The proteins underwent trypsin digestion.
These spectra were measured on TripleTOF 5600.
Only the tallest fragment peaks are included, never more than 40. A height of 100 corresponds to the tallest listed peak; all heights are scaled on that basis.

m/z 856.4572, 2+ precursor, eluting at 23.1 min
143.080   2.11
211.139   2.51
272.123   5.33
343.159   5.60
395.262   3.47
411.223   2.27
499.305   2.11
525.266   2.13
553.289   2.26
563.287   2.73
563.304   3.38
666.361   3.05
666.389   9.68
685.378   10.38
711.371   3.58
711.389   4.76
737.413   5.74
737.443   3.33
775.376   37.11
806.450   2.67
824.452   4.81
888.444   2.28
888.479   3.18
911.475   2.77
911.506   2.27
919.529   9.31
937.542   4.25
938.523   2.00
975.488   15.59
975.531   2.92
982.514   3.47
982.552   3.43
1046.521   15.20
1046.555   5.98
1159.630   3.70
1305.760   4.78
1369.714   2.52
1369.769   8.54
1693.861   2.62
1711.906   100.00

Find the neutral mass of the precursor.
It comes to 1710.900 Da, via (m/z − 1.00728) × 2.

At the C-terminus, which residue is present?
Arginine, written R.

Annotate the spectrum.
{"y5": 563.304, "y7 +PD": 775.376, "y8 +L": 888.444, "y9 +S": 975.488, "y10 +A": 1046.521, "y11 +L": 1159.630, "y13 +PL": 1369.769, "y13(2+)": 685.378, "b2 +AA": 143.080, "b3 +E": 272.123, "b4 +A": 343.159, "b6 +PL": 553.289, "b7 +L": 666.389, "b8 +A": 737.413, "b9 +S": 824.452, "b10 +L": 937.542, "b9-H2O": 806.450, "b10-H2O": 919.529, "parent": 1711.906, "int(APLL)": 395.262, "int(EAPL)": 411.223}

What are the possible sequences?
AAEAPLLASLPDGALM[+15.9949]R
How sure: 0.99

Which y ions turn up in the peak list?
y5, y7, y8, y9, y10, y11 and y13.

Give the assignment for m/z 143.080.
Assignment for m/z 143.080: b2, i.e. the first 2 residues (AA), charge 1+.